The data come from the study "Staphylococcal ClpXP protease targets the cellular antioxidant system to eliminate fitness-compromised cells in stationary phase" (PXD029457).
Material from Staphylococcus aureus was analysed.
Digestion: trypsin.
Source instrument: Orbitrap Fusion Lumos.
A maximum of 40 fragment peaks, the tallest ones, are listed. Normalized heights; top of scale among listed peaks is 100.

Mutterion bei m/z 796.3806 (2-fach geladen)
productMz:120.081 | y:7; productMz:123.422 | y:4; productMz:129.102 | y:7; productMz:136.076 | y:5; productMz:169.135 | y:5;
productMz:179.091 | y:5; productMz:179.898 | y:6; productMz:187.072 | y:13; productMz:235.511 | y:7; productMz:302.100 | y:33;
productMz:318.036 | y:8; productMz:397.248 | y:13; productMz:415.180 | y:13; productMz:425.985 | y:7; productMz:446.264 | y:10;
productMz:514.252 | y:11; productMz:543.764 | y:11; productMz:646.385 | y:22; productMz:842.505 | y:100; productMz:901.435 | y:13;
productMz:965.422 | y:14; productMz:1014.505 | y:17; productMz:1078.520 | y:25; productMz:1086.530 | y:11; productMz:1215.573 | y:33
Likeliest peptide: DADLVILDDDM[Oxidation]NVK [strong]
PTMs: oxidation on M11; Molecular formula: C66H110N16O27S; Monoisotopic mass: 1590.7447 Da; Explained intensity: 29%; Bond coverage: 5 of 13; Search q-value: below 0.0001; Observed mass: 1590.747 Da
Fragment ions: 129.102 y1-18, 187.072 b2, 302.100 b3, 415.180 b4, 514.252 b5, 965.422 y8, 1078.520 y9